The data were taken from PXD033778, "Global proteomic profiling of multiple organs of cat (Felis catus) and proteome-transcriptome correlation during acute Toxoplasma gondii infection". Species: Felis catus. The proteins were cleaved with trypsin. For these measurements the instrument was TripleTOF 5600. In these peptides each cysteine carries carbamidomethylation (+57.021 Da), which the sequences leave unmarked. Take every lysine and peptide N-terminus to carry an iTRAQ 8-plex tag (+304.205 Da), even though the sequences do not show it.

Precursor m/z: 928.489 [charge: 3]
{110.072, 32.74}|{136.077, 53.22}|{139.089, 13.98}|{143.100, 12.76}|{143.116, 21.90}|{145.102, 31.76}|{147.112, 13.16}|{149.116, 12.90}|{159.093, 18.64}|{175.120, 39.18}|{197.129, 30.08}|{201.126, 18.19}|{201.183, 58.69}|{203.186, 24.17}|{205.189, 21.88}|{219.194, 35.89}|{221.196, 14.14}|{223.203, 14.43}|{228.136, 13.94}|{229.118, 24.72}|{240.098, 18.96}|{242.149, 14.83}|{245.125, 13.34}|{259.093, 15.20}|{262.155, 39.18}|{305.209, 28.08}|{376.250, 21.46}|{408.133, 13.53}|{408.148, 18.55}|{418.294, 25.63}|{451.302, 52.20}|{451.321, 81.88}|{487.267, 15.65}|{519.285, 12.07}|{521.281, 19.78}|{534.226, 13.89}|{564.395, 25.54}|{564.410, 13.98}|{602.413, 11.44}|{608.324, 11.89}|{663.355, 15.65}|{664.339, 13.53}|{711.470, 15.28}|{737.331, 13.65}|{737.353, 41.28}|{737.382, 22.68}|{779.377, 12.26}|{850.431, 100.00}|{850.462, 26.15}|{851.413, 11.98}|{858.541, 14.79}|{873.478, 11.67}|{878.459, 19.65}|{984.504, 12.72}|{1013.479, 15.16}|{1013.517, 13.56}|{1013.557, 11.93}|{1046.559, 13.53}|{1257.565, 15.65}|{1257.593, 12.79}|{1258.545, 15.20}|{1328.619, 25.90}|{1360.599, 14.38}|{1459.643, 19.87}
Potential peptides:
1. TDSEIYEDAVELQQFFIK (almost certain, 99%)
Molecular formula: C113[13C]14H195N27[15N]2O40; Calculated mass: 2782.4527 Da; Explained intensity: 29%; Bonds covered: 11 of 17; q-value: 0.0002; Protein match: Polybromo 1 (PBRM1, A0ABI8AAG4); Position in protein: 877-894; Taxon: Felis catus; Observed mass: 2782.445 Da; Residues the ladder does not order: T1-D2, E7-D8, V10-Q14
Peaks accounted for: [(451.32, "y1"), (564.40, "y2"), (711.47, "y3"), (858.54, "y4"), (521.28, "b2"), (608.32, "b3"), (737.35, "b4"), (850.43, "b5"), (1013.52, "b6"), (1257.57, "b8"), (1328.62, "b9"), (136.08, "Y immonium")]